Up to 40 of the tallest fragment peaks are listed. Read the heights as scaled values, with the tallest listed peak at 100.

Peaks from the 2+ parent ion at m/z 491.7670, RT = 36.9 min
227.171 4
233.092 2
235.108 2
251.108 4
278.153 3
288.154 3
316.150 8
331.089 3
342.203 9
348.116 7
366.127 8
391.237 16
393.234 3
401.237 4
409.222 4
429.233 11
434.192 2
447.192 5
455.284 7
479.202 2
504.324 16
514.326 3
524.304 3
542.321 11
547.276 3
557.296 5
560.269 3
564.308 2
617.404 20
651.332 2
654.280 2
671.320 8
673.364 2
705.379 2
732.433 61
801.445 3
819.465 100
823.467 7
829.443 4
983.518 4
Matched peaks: 278.153 [y2], 391.237 [y3], 504.324 [y4], 617.404 [y5], 732.433 [y6], 819.465 [y7], 366.127 [b3], 705.379 [b6], 801.445 [y7-H2O], 233.092 [b2-H2O], 348.116 [b3-H2O], 316.150 [int. SDI], 342.203 [int. DIL], 429.233 [int. SDIL], 455.284 [int. DILL]
Interpretation: YSDILLMK, confident, 99%
Chemical formula: C45H75N9O13S
Share of listed intensity explained: 74%
Bond coverage: 6 of 7
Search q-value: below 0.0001
Protein: RagB/SusD domain protein (Fjoh_3126, A5FF76)
Protein positions: 429-436

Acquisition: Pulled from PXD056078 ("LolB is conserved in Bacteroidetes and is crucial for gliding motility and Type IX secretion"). Organism: Flavobacterium johnsoniae. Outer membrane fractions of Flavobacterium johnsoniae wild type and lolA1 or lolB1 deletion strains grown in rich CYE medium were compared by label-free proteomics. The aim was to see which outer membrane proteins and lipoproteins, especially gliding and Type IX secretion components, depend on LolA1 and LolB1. The digest was prepared with trypsin. Mass spectrometer used: timsTOF Pro.